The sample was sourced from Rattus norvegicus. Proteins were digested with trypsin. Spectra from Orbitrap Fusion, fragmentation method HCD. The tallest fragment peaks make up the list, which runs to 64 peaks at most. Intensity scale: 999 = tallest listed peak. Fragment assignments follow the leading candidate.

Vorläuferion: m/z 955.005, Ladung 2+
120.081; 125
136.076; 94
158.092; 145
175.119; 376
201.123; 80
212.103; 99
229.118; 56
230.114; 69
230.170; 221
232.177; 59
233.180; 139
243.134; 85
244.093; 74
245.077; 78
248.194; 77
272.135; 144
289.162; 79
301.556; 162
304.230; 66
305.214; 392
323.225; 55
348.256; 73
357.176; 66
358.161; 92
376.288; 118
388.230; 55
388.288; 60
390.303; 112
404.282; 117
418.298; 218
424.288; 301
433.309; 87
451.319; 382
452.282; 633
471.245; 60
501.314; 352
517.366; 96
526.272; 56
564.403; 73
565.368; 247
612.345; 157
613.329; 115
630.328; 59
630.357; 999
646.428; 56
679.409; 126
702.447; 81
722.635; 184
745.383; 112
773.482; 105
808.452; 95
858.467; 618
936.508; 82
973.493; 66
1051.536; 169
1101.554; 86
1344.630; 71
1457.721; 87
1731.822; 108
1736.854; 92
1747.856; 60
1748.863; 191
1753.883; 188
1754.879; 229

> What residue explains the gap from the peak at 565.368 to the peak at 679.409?
Gap of 114.041 observed, consistent with residue mass 114.043 for asparagine (N).

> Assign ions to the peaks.
mz,ion
175.119,y(1)
289.162,y(2)
388.230,y(3)
501.314,y(4)
630.357,y(5)
745.383,y(6)
858.467,y(7)
973.493,y(8)
1101.554,y(9)
1344.630,y(11)
1457.721,y(12)
452.282,b(1)
565.368,b(2)
679.409,b(3)
808.452,b(4)
936.508,b(5)
1051.536,b(6)
158.092,y(1)-17
272.135,y(2)-17
612.345,y(5)-18
613.329,y(5)-17
424.288,a(1)
201.123,int. DL-28
229.118,int. DL
243.134,int. EL
244.093,int. NE
245.077,int. DE
357.176,int. LNE
358.161,int. LDE
471.245,int. LDEL
120.081,F immonium
305.214,tag ion

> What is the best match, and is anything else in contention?
[TMTpro]-FLNEQDLDELVNR - 99%

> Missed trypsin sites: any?
Zero.

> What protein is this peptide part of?
Zinc fingers and homeoboxes protein 1 (Zhx1, Q8R515), residues 794 to 806.

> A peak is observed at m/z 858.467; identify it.
The m/z 858.467 peak is y(7), meaning the last 7 residues (LDELVNR), charge 1+.

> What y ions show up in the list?
y1, y2, y3, y4, y5, y6, y7, y8, y9, y11 and y12.